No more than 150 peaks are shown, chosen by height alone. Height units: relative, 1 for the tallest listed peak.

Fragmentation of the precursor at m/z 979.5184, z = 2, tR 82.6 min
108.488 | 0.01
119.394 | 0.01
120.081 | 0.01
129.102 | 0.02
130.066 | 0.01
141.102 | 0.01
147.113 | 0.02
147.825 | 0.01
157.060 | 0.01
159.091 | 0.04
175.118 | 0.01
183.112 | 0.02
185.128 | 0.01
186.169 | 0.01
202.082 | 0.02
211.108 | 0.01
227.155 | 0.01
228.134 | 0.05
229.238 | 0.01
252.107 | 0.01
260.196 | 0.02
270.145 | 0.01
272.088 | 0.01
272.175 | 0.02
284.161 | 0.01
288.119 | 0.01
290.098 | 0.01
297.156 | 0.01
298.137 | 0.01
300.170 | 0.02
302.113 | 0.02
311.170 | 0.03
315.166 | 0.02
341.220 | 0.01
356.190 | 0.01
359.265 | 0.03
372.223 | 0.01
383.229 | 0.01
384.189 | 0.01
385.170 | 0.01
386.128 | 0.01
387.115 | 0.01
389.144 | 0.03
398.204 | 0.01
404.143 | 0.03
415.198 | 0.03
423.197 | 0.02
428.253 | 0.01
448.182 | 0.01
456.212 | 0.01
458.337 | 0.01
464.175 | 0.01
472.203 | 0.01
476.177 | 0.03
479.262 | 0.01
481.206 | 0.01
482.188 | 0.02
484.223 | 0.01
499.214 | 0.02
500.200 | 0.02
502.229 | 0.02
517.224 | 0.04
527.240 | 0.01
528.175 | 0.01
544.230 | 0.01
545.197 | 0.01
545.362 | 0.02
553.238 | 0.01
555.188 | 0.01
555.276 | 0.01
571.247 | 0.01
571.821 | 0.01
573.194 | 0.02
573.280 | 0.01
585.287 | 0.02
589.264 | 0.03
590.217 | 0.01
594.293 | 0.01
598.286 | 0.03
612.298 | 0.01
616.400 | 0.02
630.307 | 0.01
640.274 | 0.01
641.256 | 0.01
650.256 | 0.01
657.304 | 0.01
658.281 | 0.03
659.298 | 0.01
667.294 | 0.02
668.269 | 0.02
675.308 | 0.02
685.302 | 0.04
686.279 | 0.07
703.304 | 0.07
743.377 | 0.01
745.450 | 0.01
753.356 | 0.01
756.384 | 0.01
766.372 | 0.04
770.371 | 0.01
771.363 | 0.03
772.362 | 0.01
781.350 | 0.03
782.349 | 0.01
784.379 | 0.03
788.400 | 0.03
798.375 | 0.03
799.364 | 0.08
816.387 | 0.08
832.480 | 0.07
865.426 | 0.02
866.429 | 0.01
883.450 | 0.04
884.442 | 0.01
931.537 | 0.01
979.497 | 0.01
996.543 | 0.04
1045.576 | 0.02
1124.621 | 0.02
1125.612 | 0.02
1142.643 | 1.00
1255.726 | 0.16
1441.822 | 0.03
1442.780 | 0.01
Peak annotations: 147.113: y1 +K, 260.196: y2 +L, 359.265: y3 +V, 458.337: y4 +V, 545.362: y5 +S, 616.400: y6 +A, 745.450: y7 +E, 832.480: y8 +S, 931.537: y9 +V, 1142.643: y11 +PN, 571.821: y11(2+), 1255.726: y12 +L, 228.134: b2 +LN, 315.166: b3 +S, 517.224: b5 +SD, 703.304: b6 +W, 816.387: b7 +L, 129.102: y1-H2O, 1124.621: y11-H2O, 211.108: b2-NH3, 297.156: b3-H2O, 298.137: b3-NH3, 384.189: b4-H2O, 385.170: b4-NH3, 499.214: b5-H2O, 500.200: b5-NH3, 686.279: b6-NH3, 798.375: b7-H2O, 799.364: b7-NH3, 675.308: a6, 202.082: int(NS), 272.088: int(SSD-H2O), 272.175: int(WL-CO), 288.119: int(SEA), 290.098: int(SSD), 300.170: int(WL), 302.113: int(DW), 311.170: int(PNV), 389.144: int(SDW), 398.204: int(PNVS), 404.143: int(NSSD), 415.198: int(DWL), 476.177: int(SSDW), 502.229: int(SDWL), 598.286: int(PNVSEA), 159.091: immonium W
Top hit: LNSSDWLPNVSEASVVLK, near certain, 99%
Theoretical neutral mass: 1957.0157 Da; Error: +3.4 ppm; Share of listed intensity explained: 71%; Bond coverage: 14 of 17; Order taken from the database: L1-N2, S4-D5, P8-N9

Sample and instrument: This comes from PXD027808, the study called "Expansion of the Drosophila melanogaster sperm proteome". The sample is from Drosophila melanogaster. Conditions of this sample: strain: w1118; material: sperm from seminal vesicles; time: 7 days old; medium: cornmeal medium. Protease: trypsin. Note that the instrument was Q Exactive.